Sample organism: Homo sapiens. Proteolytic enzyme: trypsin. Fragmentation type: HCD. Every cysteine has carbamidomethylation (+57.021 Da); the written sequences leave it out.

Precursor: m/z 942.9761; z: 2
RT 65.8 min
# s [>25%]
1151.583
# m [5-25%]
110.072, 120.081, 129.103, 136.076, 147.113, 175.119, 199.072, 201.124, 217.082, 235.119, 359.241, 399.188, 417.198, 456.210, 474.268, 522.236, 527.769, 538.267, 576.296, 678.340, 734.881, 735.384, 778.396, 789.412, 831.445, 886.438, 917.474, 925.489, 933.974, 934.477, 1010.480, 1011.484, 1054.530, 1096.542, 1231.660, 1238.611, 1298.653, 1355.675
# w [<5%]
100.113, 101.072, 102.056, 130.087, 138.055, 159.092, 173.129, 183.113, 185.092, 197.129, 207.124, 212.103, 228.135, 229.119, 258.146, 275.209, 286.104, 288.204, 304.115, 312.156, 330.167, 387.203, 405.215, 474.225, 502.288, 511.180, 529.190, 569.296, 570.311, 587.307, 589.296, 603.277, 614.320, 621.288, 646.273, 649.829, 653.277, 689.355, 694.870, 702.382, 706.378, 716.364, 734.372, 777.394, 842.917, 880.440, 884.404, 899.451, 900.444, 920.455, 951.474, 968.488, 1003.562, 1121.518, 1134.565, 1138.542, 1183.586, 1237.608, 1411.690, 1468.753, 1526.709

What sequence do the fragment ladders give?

With a charge of 2+, the precursor at m/z 942.9761 amounts to 1883.938 Da as a neutral molecule.

y ladder as read from the C-terminus, with water plus a proton (19.018) as the base:
y1 175.119: +156.101 = R
y2 288.204: +113.085 = L/I
y3 359.241: +71.037 = A
y4 474.268: +115.027 = D
y5 589.296: +115.028 = D
y6 702.382: +113.086 = L/I
y7 789.412: +87.030 = S
y8 917.474: +128.062 = Q
y9 1054.530: +137.056 = H
y10 1151.583: +97.053 = P
y11 1298.653: +147.070 = F
y12 1355.675: +57.022 = G
y13 1468.753: +113.078 = L/I
Last y -> MH+ (whole peptide): 416.19 = a gap, not read here

b series, read from the N-terminus, beginning at a proton (1.007):
b2 201.124: +200.117 = possibly L/I + S, or T + V (order not shown)
b3 330.167: +129.043 = E
b4 417.198: +87.031 = S
b6 587.307: +170.109 = possibly A + V, or G + L/I (order not shown)
b7 734.372: +147.065 = F
b9 968.488: +234.116 = possibly A + Y, or F + S, or H + P (order not shown)
b10 1096.542: +128.054 = Q
b11 1183.586: +87.044 = S
b13 1411.690: +228.104 = possibly D + L/I, or E + V, or M + P, or N + N (order not shown)
b14 1526.709: +115.019 = D
MH+ minus water minus the last b ion: 340.23 = a gap, not read here

The steps fix [gap 200.117]ESLGFPHQSLDDALR, where a mass stands for residues that they leave open. Each L may be isoleucine.

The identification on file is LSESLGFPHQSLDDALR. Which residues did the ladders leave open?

The gap of 200.117 is LS, calculated 200.116.
Calculated mass 1883.938 Da; observed 1883.938 Da.

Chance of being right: 99%
Peak assignments: 175.119: y1+ | 288.204: y2+ | 359.241: y3+ | 474.268: y4+ | 589.296: y5+ | 702.382: y6+ | 789.412: y7+ | 917.474: y8+ | 1054.530: y9+ | 527.769: y9++ | 1151.583: y10+ | 576.296: y10++ | 1298.653: y11+ | 649.829: y11++ | 1355.675: y12+ | 678.340: y12++ | 1468.753: y13+ | 734.881: y13++ | 778.396: y14++ | 842.917: y15++ | 886.438: y16++ | 201.124: b2+ | 330.167: b3+ | 417.198: b4+ | 587.307: b6+ | 734.372: b7+ | 968.488: b9+ | 1096.542: b10+ | 1183.586: b11+ | 1411.690: b13+ | 1526.709: b14+ | 900.444: y8-NH3+ | 1134.565: y10-NH3+ | 183.113: b2-H2O+ | 312.156: b3-H2O+ | 399.188: b4-H2O+ | 569.296: b6-H2O+ | 716.364: b7-H2O+ | 173.129: a2+ | 706.378: a7+ | 933.974: prec-H2O++ | 199.072: int. SE-H2O | 207.124: int. PH-CO | 217.082: int. SE | 229.119: int. LD | 235.119: int. PH | 258.146: int. SLG | 286.104: int. SES-H2O | 304.115: int. SES | 405.215: int. SLGF | 101.072: immonium Q | 102.056: immonium E | 110.072: immonium H | 120.081: immonium F | 735.384: y13++ iso1 | 934.477: prec-H2O++ iso1